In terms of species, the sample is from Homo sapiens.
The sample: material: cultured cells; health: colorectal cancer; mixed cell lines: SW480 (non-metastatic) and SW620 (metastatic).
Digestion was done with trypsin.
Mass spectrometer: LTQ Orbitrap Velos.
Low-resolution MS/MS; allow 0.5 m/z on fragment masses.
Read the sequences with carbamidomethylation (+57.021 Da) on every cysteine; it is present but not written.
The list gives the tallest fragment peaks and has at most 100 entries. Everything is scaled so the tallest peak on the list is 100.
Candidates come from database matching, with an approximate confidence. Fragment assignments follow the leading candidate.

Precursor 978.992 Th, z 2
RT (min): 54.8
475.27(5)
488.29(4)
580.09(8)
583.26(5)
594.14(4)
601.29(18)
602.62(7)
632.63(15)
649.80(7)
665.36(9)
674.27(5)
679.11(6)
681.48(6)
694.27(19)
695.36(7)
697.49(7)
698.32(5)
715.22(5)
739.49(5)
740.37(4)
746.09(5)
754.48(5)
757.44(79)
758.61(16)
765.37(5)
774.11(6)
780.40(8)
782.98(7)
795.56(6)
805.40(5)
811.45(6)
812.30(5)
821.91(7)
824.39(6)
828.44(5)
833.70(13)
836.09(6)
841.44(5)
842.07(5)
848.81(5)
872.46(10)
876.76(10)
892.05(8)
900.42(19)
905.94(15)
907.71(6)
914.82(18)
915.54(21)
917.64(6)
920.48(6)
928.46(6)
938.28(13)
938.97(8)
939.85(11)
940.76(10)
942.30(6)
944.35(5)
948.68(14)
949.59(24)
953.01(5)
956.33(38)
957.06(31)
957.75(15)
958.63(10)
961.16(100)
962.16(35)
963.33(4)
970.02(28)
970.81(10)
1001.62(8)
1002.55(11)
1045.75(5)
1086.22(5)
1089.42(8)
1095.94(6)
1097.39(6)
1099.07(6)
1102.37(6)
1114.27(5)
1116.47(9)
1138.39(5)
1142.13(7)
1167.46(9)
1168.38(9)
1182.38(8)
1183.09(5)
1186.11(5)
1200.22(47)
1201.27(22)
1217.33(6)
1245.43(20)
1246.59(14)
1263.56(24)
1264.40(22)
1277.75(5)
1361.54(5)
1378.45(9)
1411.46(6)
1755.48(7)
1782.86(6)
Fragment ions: 488.29 y4, 694.27 b6, 695.36 b6+i, 739.49 y6-H2O, 757.44 y6, 758.61 y6+i, 833.70 y14^2, 841.44 b7, 872.46 y7, 905.94 y15-H2O^2, 914.82 y15^2, 938.28 b8-H2O, 956.33 b8, 970.02 prec-H2O^2, 1001.62 y8, 1116.47 y9, 1182.38 b10-H2O, 1200.22 b10, 1201.27 b10+i, 1263.56 y10, 1264.40 y10+i, 1361.54 y11-NH3, 1782.86 b15
Call: KYTGEDFDEDLRTVLR 99%
Mods: none | Explained intensity: 36% | Bonds covered: 9 of 15 | Taxon: Homo sapiens